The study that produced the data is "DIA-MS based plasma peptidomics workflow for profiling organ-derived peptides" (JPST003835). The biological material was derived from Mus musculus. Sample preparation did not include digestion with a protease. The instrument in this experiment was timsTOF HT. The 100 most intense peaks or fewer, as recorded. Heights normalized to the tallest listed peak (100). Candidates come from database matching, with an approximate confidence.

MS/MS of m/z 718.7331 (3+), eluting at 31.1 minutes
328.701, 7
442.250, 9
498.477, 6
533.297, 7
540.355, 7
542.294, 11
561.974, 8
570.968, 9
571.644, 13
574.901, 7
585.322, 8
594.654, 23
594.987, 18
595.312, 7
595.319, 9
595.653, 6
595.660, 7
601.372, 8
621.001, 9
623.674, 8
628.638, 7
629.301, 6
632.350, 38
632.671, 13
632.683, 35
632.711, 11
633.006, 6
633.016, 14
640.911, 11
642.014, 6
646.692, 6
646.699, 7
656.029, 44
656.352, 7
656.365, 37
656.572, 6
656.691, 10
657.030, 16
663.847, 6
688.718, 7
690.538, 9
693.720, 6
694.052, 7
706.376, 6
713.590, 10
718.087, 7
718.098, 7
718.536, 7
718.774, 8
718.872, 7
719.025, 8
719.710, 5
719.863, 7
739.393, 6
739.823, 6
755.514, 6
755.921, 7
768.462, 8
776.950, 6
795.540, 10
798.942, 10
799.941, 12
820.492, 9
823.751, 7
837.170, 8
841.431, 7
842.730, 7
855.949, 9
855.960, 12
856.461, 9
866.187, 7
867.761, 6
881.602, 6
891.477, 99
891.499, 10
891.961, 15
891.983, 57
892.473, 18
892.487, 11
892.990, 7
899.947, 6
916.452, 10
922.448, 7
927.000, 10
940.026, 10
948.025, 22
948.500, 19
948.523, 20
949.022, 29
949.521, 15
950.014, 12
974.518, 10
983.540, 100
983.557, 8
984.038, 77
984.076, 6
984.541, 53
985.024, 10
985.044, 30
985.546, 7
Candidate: VQKALDLDPSKTNVSGGAIALG, probability 0.99
PTMs: none
Chemical formula: C93H160N26O32
Calculated monoisotopic mass: 2153.1692 Da
Error: +3.8 ppm
Matched intensity: 43%
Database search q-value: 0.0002
Protein: 3-ketoacyl-CoA thiolase, mitochondrial (Acaa2, Q8BWT1)
Residues: 330-351
Organism: Mus musculus
Measured neutral mass: 2153.177 Da
Order taken from the database: V1-L5, D6-L7, P9-S15, L21-G22
Identified fragments: 540.355 is b5; 768.462 is b7; 442.250 is b8++; 798.942 is b15++; 855.960 is b17++; 891.477 is b18++; 948.025 is b19++; 983.540 is b20++; 841.431 is y10-NH3; 855.949 is y18-NH3++; 974.518 is b20-H2O++; 856.461 is b17++ isotope; 891.983 is b18++ isotope; 892.487 is b18++ 2nd isotope; 892.990 is b18++ 3rd isotope; 948.523 is b19++ isotope; 949.022 is b19++ 2nd isotope; 949.521 is b19++ 3rd isotope; 984.038 is b20++ isotope; 984.541 is b20++ 2nd isotope; 985.044 is b20++ 3rd isotope